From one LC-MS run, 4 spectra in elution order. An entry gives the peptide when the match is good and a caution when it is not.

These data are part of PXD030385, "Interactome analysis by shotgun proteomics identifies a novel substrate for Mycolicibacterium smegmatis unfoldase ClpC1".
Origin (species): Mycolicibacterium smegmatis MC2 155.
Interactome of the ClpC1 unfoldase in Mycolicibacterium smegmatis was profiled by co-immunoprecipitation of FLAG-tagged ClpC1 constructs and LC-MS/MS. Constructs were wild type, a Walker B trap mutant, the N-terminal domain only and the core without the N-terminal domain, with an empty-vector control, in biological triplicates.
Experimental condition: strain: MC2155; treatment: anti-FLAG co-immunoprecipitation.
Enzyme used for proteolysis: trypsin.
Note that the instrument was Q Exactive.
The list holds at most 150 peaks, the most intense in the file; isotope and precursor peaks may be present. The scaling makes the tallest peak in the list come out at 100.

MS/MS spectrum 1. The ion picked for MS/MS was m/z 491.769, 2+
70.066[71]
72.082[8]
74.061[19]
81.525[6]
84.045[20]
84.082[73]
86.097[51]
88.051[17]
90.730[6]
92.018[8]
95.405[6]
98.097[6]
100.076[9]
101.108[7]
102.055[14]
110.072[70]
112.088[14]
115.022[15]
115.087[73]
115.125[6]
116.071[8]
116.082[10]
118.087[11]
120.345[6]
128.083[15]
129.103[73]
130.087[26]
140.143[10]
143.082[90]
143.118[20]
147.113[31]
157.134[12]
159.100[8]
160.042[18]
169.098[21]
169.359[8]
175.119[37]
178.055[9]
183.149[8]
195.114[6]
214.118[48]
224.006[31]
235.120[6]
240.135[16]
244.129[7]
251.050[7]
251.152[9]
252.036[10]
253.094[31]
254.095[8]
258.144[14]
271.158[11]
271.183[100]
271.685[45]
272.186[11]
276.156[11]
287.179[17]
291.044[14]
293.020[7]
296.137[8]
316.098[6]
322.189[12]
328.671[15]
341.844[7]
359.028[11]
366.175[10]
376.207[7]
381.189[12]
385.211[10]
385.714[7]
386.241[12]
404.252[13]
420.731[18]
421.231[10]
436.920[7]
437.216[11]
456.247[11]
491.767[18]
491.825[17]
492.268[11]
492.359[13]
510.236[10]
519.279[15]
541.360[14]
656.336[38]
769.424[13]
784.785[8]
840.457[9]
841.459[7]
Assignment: AAALHDKEK
Chance of being right: 0.75
Competing matches: other (0.25)
Peak annotations: 84.045 (immonium E-H2O), 84.082 (immonium K-NH3), 86.097 (immonium L/I), 101.108 (immonium K), 102.055 (immonium E), 110.072 (immonium H), 115.087 (a2), 129.103 (y1-H2O), 130.087 (y1-NH3), 143.082 (b2), 147.113 (y1), 214.118 (b3), 258.144 (y2-H2O), 276.156 (y2), 322.189 (int ALH), 328.671 (y5++), 366.175 (int LHD), 376.207 (y6-H2O++), 381.189 (int HDK), 385.211 (y6++), 385.714 (y6++ isotope), 386.241 (y3-H2O), 404.252 (y3), 420.731 (y7++), 421.231 (y7++ isotope), 437.216 (int ALHD), 456.247 (y8++), 491.767 (precursor++), 492.268 (precursor++ isotope), 519.279 (y4), 656.336 (y5), 769.424 (y6), 840.457 (y7), 841.459 (y7 isotope)

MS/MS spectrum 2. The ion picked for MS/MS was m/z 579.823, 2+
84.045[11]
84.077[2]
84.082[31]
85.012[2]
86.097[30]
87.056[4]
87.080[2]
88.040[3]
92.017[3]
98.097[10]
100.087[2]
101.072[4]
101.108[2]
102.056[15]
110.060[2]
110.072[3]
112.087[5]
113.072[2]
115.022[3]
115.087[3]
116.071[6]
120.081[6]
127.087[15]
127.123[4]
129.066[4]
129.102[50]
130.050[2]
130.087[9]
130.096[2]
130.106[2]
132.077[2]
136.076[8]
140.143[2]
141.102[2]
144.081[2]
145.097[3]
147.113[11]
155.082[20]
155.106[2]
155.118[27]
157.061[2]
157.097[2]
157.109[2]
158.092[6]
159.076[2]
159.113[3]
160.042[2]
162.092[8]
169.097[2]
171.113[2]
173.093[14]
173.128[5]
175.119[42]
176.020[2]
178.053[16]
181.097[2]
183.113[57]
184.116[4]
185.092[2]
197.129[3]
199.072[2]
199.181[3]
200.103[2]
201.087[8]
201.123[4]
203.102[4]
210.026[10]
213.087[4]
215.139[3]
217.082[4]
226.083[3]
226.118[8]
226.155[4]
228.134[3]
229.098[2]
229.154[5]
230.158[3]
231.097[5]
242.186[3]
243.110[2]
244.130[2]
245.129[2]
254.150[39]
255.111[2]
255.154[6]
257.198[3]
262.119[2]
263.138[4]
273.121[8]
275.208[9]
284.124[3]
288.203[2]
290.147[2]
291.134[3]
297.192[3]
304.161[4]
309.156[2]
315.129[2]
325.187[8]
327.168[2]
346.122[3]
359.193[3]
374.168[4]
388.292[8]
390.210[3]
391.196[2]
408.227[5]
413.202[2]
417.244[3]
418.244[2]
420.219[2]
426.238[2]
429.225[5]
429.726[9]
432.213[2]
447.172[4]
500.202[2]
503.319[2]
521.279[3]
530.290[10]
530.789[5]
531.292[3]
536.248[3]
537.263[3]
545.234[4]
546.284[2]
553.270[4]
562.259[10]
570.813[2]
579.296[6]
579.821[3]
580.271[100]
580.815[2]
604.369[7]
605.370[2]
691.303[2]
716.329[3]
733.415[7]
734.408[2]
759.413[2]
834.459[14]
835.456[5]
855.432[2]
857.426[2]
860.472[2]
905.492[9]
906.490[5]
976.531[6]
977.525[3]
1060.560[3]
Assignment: (+26)-VGAATETDLKK
Chance of being right: 0.60
Competing matches: other (0.40)
Peak annotations: 84.045 (immonium E-H2O), 84.082 (immonium K-NH3), 86.097 (immonium L/I), 88.040 (immonium D), 98.097 (a1), 101.108 (immonium K), 102.056 (immonium E), 129.102 (y1-H2O), 130.087 (y1-NH3), 147.113 (y1), 155.118 (a2), 183.113 (b2), 184.116 (b2 isotope), 200.103 (int GAA), 226.118 (int AAT-H2O), 226.155 (a3), 244.130 (int AAT), 254.150 (b3), 255.154 (b3 isotope), 257.198 (y2-H2O), 275.208 (y2), 297.192 (a4), 325.187 (b4), 346.122 (int ETD), 388.292 (y3), 408.227 (b5-H2O), 426.238 (b5), 447.172 (int TETD), 503.319 (y4), 537.263 (b6-H2O), 570.813 (precursor-H2O++), 579.821 (precursor++), 604.369 (y5), 605.370 (y5 isotope), 733.415 (y6), 834.459 (y7), 835.456 (y7 isotope), 905.492 (y8), 906.490 (y8 isotope), 976.531 (y9)

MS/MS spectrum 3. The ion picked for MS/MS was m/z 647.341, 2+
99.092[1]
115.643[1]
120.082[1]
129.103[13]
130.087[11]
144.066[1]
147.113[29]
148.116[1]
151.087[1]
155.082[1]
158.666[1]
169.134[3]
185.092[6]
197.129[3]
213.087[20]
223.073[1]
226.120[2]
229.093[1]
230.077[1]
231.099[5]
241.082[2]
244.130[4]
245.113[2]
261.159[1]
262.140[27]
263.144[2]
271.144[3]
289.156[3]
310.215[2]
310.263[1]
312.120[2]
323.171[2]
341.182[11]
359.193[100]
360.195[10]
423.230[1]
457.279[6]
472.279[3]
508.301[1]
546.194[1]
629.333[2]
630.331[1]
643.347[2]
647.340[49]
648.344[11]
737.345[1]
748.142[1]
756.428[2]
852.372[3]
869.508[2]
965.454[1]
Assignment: unidentified

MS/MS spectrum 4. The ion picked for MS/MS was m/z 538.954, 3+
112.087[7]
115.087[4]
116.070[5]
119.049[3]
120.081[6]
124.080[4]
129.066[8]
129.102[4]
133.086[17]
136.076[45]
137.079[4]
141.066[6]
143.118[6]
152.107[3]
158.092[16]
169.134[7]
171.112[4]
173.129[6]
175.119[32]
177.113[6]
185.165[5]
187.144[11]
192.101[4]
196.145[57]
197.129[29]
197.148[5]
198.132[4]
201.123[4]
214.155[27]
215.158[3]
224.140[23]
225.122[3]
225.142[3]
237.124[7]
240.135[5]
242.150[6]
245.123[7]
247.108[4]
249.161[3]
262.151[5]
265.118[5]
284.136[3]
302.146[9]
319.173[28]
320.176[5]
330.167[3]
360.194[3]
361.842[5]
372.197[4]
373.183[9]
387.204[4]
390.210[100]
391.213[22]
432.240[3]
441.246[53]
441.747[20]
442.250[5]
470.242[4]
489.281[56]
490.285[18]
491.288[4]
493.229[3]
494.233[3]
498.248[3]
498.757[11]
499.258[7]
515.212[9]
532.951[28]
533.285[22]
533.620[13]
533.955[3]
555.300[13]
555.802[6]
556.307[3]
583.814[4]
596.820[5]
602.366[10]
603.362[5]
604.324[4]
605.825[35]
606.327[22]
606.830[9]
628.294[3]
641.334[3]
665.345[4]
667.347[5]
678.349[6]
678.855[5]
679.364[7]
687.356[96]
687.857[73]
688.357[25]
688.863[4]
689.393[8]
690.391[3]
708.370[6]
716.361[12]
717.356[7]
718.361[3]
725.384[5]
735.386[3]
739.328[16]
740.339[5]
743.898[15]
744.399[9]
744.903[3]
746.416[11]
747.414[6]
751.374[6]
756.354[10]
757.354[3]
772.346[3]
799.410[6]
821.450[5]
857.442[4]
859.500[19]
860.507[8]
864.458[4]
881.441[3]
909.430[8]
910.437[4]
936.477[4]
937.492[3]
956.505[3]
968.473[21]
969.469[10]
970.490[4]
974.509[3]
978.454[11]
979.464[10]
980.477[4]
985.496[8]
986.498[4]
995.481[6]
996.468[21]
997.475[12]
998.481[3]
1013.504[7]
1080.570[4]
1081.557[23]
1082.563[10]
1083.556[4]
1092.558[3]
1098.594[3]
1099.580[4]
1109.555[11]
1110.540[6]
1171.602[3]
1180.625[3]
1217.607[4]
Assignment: QLYTLDLGSLVAGSR with a sodium ion in place of a proton (+21.982 Da); the site is not settled
Chance of being right: 0.90
Peak annotations: 112.087 (immonium R-NH3), 129.066 (int AG), 136.076 (immonium Y), 137.079 (immonium Y isotope), 143.118 (int LG-CO), 158.092 (y1-NH3), 171.112 (int LG), 173.129 (int SL-CO), 175.119 (y1), 201.123 (int SL), 214.155 (a2), 215.158 (a2 isotope), 224.140 (b2-H2O), 225.122 (b2-NH3), 225.142 (b2-H2O isotope), 237.124 (int YT-CO), 242.150 (b2), 245.123 (y2-NH3), 247.108 (int YT-H2O), 262.151 (y2), 265.118 (int YT), 302.146 (y3-NH3), 319.173 (y3), 320.176 (y3 isotope), 372.197 (y4-H2O), 373.183 (y4-NH3), 387.204 (b3-H2O), 390.210 (y4), 391.213 (y4 isotope), 489.281 (y5), 490.285 (y5 isotope), 491.288 (int LYTL), 498.757 (y10++), 499.258 (y10++ isotope), 515.212 (int YTLD(na)), 532.951 (precursor-H2O+++), 533.285 (precursor-H2O+++ isotope), 533.620 (precursor-H2O+++ 2nd isotope), 533.955 (precursor-H2O+++ 3rd isotope), 555.300 (y11++), 555.802 (y11++ isotope), 556.307 (y11++ 2nd isotope), 596.820 (y12-H2O++), 602.366 (y6), 605.825 (y12++), 606.327 (y12++ isotope), 606.830 (y12++ 2nd isotope), 678.349 (y13-H2O++), 678.855 (y13-H2O++ isotope), 687.356 (y13++), 687.857 (y13++ isotope), 688.357 (y13++ 2nd isotope), 688.863 (y13++ 3rd isotope), 689.393 (y7), 690.391 (y7 isotope), 735.386 (y14-NH3++), 739.328 (b6-NH3), 743.898 (y14++), 744.399 (y14++ isotope), 744.903 (y14++ 2nd isotope), 746.416 (y8), 747.414 (y8 isotope), 756.354 (b6), 757.354 (b6 isotope), 859.500 (y9), 860.507 (y9 isotope), 909.430 (b8-NH3), 910.437 (b8-NH3 isotope), 995.481 (b9-H2O), 996.468 (b9-NH3), 997.475 (b9-NH3 isotope), 998.481 (b9-NH3 2nd isotope), 1092.558 (y11-NH3), 1109.555 (b10-NH3)